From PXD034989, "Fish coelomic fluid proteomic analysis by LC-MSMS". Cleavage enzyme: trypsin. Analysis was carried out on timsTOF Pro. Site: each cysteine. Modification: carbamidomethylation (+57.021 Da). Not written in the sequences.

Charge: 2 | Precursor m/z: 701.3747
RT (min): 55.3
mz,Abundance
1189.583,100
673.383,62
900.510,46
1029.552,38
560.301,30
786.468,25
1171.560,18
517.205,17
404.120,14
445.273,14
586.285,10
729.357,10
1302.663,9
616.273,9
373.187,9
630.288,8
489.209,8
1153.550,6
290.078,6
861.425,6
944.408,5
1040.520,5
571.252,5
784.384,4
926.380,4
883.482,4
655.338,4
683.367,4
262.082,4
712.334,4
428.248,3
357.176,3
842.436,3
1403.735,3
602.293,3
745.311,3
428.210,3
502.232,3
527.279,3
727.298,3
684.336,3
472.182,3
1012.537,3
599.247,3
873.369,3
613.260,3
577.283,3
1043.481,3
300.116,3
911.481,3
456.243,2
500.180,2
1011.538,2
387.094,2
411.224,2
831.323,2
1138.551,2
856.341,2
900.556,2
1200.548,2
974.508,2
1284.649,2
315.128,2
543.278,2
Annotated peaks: 1189.583 y10, 673.383 y6, 900.510 y8, 1029.552 y9, 560.301 y5, 786.468 y7, 517.205 ICEN internal, 404.120 CEN internal, 445.273 y4, 586.285 y10-H2O^2, 729.357 b6, 1302.663 y11, 616.273 b5, 373.187 b3, 290.078 CE internal, 883.482 y8-NH3, 262.082 CE-CO internal, 712.334 b6-NH3, 428.248 y4-NH3, 357.176 ENI internal, 842.436 b7, 428.210 IDQA internal, 502.232 b4, 1012.537 y9-H2O isotope, 599.247 b5-NH3, 456.243 NIID internal, 1011.538 y9-H2O, 1138.551 b10-H2O, 1284.649 y11-H2O, 315.128 DQA internal, 543.278 y5-NH3
Peptide call: VICENIIDQAVK
Chance of being right: 0.99
Not ruled out: none found
Modifications: only the fixed ones; Formula: C60H104N16O20S; Error: +1.1 ppm; Intensity explained: 77%; Bond coverage: 8 of 11; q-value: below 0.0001; Stretches of unproven order: Q9-K12